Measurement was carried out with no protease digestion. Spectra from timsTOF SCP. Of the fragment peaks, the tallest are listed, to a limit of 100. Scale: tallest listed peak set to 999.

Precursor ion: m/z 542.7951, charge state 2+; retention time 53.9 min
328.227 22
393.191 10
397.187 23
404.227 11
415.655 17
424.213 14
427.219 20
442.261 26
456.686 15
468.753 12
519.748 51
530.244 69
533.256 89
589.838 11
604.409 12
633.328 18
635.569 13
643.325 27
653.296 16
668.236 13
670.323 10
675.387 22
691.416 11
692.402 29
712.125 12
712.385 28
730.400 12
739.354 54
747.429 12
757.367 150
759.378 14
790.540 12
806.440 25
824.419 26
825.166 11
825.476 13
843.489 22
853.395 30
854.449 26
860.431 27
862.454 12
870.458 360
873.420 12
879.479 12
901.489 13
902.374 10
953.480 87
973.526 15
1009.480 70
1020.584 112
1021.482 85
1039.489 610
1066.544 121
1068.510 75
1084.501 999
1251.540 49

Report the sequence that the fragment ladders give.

A neutral mass of 1083.576 Da follows from the precursor at m/z 542.7951 with charge 2+.

y series (read from the C-terminus; start 19.018, water plus a proton):
y(n) 393.191: +374.173 = an open gap
y(n) 530.244: +137.053 = H
y(n) 643.325: +113.081 = L/I
y(n) 757.367: +114.042 = N
y(n) 870.458: +113.091 = L/I
What remains between the final y ion and the whole peptide (MH+)? 214.12 = possibly L/I + T (order not shown)

b ladder (N-terminus first), start = proton (1.007):
b(n) 328.227: +327.220 = an open gap
b(n) 442.261: +114.034 = N
b(n) 692.402: +250.141 = possibly H + L/I (order not shown)
b(n) 806.440: +114.038 = N
b(n) 953.480: +147.040 = M(+15.99)
MH+ less water exceeds the last b ion by 113.09, corresponding to L/I

So far the sequence reads [214.12 Da]LNLHNM[+15.9949]L, with masses in place of the unread parts. Each L may be isoleucine.

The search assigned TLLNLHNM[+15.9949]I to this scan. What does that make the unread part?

214.12: TL, 214.132 by calculation
The whole peptide comes to 1083.575 Da, against 1083.576 measured.

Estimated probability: 0.99
Fragment ions: 328.227 = b3 | 393.191 = y3 | 427.219 = y7-NH3++ | 442.261 = b4 | 530.244 = y4 | 643.325 = y5 | 675.387 = b6-NH3 | 692.402 = b6 | 757.367 = y6 | 806.440 = b7 | 853.395 = y7-NH3 | 870.458 = y7 | 953.480 = b8